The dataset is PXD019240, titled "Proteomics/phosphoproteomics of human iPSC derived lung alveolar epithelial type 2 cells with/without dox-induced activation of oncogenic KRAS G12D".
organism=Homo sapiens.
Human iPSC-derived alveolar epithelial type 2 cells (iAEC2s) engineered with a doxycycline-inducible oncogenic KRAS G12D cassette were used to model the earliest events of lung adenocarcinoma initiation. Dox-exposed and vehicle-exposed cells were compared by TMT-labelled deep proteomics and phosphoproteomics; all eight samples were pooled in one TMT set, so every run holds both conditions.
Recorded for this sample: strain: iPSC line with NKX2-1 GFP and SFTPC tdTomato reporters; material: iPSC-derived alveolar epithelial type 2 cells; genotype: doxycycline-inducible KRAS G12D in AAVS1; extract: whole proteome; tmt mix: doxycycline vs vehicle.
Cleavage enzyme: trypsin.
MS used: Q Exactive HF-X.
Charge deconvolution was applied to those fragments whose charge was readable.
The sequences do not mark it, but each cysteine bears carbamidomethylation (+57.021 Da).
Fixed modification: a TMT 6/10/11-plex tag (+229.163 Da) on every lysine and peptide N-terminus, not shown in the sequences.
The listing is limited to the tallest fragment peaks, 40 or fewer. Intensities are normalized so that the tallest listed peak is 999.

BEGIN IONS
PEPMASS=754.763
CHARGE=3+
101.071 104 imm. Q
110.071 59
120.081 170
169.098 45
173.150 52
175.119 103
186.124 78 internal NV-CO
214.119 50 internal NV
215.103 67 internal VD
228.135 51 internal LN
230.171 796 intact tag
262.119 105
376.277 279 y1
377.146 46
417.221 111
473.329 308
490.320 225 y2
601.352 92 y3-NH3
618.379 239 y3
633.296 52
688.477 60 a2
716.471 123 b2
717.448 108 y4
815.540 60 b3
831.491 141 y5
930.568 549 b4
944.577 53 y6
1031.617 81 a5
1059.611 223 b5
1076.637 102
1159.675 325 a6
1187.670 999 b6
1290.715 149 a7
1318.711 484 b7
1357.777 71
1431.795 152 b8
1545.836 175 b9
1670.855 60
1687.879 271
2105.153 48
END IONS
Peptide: KEVDEQMLNVQNK - 99%
Modifications: only the fixed ones; Monoisotopic mass: 2261.2658 Da; Bonds covered: 11 of 12; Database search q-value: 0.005; Observed mass: 2261.267 Da; Peptide ends: one end was not made by the enzyme; Order taken from the database: K1-E2